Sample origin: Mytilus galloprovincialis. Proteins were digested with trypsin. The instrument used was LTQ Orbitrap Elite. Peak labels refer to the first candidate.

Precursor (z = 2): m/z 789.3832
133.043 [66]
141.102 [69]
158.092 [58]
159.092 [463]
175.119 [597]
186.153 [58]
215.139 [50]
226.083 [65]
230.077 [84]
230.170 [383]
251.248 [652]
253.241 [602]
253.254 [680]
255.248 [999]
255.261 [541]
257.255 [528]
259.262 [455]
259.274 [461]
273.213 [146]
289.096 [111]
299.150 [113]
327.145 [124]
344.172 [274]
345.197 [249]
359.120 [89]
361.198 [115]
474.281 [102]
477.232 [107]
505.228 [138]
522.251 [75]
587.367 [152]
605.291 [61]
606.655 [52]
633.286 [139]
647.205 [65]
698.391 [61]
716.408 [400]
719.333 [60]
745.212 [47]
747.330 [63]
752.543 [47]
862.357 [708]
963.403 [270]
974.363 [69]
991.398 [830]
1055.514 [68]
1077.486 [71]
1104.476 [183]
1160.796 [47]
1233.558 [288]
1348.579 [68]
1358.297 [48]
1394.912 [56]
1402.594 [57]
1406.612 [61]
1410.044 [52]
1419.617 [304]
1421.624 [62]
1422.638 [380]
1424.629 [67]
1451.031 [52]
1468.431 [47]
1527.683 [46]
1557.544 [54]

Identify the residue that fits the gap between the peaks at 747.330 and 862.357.
Peak-to-peak difference 115.027; matches aspartate (D), residue mass 115.027.

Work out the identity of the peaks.
b6 991.398 | b5 862.357 | y1 175.119 | W immonium 159.092 | y5 716.408 | tag ion 230.170 | y9 1233.558 | y2-17 344.172 | a6 963.403 | b1 345.197 | b7 1104.476 | y4 587.367 | b3 633.286 | b2 505.228 | y2 361.198 | a2 477.232 | y3 474.281 | internal-NDE 359.120 | b6-17 974.363 | C(cam) immonium 133.043 | b4 747.330 | y5-18 698.391 | a3 605.291 | a4 719.333 | y1-17 158.092

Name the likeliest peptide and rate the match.
  [+229.1629]-DC[+57.0215]QNDEILWR: secure, 99%